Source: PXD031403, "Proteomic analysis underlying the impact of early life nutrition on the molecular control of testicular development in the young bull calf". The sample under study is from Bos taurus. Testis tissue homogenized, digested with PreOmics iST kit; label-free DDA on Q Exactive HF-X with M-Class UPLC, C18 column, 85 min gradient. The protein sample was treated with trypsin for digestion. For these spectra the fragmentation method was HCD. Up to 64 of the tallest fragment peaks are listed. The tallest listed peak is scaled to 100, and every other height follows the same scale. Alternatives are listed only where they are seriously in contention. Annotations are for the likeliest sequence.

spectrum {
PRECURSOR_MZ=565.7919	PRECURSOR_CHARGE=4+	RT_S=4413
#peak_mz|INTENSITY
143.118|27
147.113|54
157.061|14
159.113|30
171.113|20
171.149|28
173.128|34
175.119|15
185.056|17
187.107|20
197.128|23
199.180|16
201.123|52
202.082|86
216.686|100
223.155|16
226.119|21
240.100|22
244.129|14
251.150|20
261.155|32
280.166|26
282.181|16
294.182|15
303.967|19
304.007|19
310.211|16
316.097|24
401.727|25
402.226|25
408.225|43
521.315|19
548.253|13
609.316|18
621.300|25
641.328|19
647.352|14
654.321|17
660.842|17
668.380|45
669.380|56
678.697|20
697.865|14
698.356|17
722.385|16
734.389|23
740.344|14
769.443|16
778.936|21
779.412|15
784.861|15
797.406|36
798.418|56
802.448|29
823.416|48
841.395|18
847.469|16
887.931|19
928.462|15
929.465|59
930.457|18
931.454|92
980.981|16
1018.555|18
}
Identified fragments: 147.113 is y1, 173.128 is a2, 197.128 is y3²⁺, 201.123 is b2, 282.181 is b3-H2O, 294.182 is y2, 609.316 is y5, 621.300 is y16³⁺, 654.321 is y17³⁺, 823.416 is y14²⁺, 887.931 is y15²⁺, 931.454 is y16²⁺, 980.981 is y17²⁺
Possible peptides:
1. LSVVSEGESHLLREDSEVFK, 90%
Modified residues: none
Formula: C98H158N26O35
Monoisotopic mass: 2259.1383 Da
Explained intensity: 25%
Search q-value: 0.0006
Protein match: PDZ and LIM domain protein 2 (PDLIM2, Q3T0C8)
Position in protein: 201-220
Precursor neutral mass: 2259.138 Da